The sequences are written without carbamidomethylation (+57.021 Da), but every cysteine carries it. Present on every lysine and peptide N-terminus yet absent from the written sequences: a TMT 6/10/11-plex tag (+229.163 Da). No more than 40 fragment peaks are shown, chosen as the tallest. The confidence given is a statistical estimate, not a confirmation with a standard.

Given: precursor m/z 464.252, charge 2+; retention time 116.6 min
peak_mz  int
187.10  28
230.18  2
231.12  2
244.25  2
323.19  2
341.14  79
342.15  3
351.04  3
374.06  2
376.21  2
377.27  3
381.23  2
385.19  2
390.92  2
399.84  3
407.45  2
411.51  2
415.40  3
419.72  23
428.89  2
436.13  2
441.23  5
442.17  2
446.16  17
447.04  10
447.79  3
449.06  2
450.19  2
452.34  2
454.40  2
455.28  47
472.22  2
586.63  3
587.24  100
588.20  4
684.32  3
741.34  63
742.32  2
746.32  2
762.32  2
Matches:
  ELDPGPA (confidence 90%)
Molecular formula: C38[13C]4H67N8[15N]O14
Monoisotopic mass: 926.4912 Da
Intensity explained: 74%
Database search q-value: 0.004
Protein: Vacuolar ATPase assembly protein VMA22 (Ccdc115, F7FFC1)
Species: Rattus norvegicus
Residues whose order the peaks leave open: E1-L2, P6-A7
Fragment assignments: 187.10 -> y2+; 341.14 -> y4+; 455.28 -> p-H2O++; 472.22 -> b2+; 587.24 -> b3+; 588.20 -> b3+ iso1; 684.32 -> b4+; 741.34 -> b5+; 742.32 -> b5+ iso1

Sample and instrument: The sample is from Rattus norvegicus. Sample conditions: strain: Han Wistar (RjHan:WI); time: 12 weeks on diet; diet: CDAA and CSAA animals mixed in one TMT plex. The peptides come from proteins digested with trypsin. The mass spectrometer used was Orbitrap Fusion Lumos, with CID as the fragmentation method. Low-resolution MS/MS; allow 0.5 m/z on fragment masses.